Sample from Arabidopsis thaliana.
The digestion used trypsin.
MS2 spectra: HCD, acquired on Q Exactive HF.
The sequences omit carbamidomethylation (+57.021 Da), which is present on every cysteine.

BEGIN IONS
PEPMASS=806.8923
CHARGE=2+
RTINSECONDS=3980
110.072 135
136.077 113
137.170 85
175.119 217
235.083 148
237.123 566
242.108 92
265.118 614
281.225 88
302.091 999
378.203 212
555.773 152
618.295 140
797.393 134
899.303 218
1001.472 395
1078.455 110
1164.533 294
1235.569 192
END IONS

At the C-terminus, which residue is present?
It is arginine (R).

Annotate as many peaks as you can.
265.118 b2; 237.123 a2; 1001.472 y8; 1164.533 y9; 175.119 y1; 378.203 b3; 1235.569 y10; 618.295 y10++; 110.072 H immonium; 797.393 y6; 136.077 Y immonium

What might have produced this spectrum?
TYIAYGFHEELNR [very strong]

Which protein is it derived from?
Lysine-specific demethylase JMJ27 (JMJ27, Q8VYB9), residues 526 to 538; it is shared, with other genes numbering 4.

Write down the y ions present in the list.
y1, y6, y8, y9 and y10.

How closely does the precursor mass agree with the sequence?
theoretical_mz=806.8914; error=+1.2 ppm.

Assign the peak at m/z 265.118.
The ion at m/z 265.118 is b2, corresponding to the first 2 residues (TY), charge 1+.